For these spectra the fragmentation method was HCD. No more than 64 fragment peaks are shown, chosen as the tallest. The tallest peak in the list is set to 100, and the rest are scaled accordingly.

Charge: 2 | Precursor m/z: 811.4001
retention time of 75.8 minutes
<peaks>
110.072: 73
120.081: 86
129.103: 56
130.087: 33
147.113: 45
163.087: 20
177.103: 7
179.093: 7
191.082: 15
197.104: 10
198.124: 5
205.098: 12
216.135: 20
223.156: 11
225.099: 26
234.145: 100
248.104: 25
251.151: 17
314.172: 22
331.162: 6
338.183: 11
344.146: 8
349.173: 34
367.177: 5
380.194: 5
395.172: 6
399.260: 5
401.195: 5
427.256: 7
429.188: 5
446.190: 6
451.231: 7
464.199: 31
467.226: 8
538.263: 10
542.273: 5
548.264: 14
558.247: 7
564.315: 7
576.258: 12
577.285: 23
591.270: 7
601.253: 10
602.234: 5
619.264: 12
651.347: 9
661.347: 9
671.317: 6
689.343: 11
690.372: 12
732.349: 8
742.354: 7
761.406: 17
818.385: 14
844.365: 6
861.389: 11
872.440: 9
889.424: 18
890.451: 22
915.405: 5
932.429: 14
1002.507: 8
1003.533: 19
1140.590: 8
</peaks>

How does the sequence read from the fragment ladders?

Since the precursor at m/z 811.4001 has charge 2+, its neutral mass is 1620.786 Da.

Beginning at water plus a proton (19.018), read the y ions from the C-terminus:
y1 147.113: +128.095 = K
y2 234.145: +87.032 = S
y3 349.173: +115.028 = D
y4 464.199: +115.026 = D
y5 577.285: +113.086 = L/I
y6 690.372: +113.087 = L/I
y7 761.406: +71.034 = A
y8 890.451: +129.045 = E
y9 1003.533: +113.082 = L/I
y10 1140.590: +137.057 = H
Delta mass, final y ion to intact peptide (MH+): 481.20 = a gap of unknown composition

The b ions, taken from the N-terminus, build up from a proton (1.007):
b1 191.082: +190.075 = F with the terminal +43.01
b2 248.104: +57.022 = G
b3 395.172: +147.068 = F
b5 619.264: +224.092 = a gap, perhaps H + S
b6 732.349: +113.085 = L/I
b7 861.389: +129.040 = E
b8 932.429: +71.040 = A

The complement of y 1140.590 lies 87.04 from b 395.172: S

The peptide that matches is [Carbamyl]-FGFSHLEALLDDSK, with a calculated mass of 1620.778 Da. The mass differences alone cannot distinguish L from I.

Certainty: 99%
Annotated peaks: y_1 at 147.113; y_2 at 234.145; y_3 at 349.173; y_4 at 464.199; y_5 at 577.285; y_6 at 690.372; y_7 at 761.406; y_8 at 890.451; y_9 at 1003.533; y_10 at 1140.590; b_1 at 191.082; b_2 at 248.104; b_3 at 395.172; b_5 at 619.264; b_6 at 732.349; b_7 at 861.389; b_8 at 932.429; y_1-H2O at 129.103; y_1-NH3 at 130.087; y_2-H2O at 216.135; y_3-H2O at 331.162; y_4-H2O at 446.190; y_8-H2O at 872.440; b_5-H2O at 601.253; a_1 at 163.087; a_3 at 367.177; a_5 at 591.270; internal-GF-CO at 177.103; internal-SH-CO at 197.104; internal-GF at 205.098; internal-HL-CO at 223.156; internal-SH at 225.099; internal-HL at 251.151; internal-LEA at 314.172; internal-SHL at 338.183; internal-LDD at 344.146; internal-HLE at 380.194; internal-LEAL at 427.256; internal-GFSH at 429.188; internal-HLEA at 451.231; internal-SHLE at 467.226; H immonium at 110.072; F immonium at 120.081